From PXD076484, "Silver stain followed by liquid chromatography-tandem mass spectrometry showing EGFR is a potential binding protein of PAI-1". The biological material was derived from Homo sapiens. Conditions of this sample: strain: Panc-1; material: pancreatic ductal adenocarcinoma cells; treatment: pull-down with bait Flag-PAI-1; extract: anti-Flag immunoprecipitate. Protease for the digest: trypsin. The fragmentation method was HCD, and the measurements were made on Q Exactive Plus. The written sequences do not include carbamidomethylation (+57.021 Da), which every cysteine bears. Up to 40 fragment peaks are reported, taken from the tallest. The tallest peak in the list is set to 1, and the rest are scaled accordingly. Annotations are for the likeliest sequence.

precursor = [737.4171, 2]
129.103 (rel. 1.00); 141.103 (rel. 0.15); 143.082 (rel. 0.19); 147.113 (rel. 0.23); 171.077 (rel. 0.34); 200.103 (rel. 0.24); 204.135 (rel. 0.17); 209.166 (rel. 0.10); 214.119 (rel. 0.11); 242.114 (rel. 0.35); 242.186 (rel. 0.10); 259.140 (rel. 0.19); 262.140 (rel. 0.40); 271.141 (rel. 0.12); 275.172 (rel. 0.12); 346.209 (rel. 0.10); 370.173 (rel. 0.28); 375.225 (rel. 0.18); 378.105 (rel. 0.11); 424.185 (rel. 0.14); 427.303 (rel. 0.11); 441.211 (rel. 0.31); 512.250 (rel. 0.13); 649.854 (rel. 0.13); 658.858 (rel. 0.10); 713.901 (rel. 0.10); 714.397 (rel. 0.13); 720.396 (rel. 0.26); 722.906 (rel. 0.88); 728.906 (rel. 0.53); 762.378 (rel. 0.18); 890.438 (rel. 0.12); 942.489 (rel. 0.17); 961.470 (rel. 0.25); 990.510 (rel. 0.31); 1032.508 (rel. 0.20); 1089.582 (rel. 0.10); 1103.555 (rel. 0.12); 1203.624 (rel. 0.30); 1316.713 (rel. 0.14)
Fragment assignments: none
Candidate peptides: not identified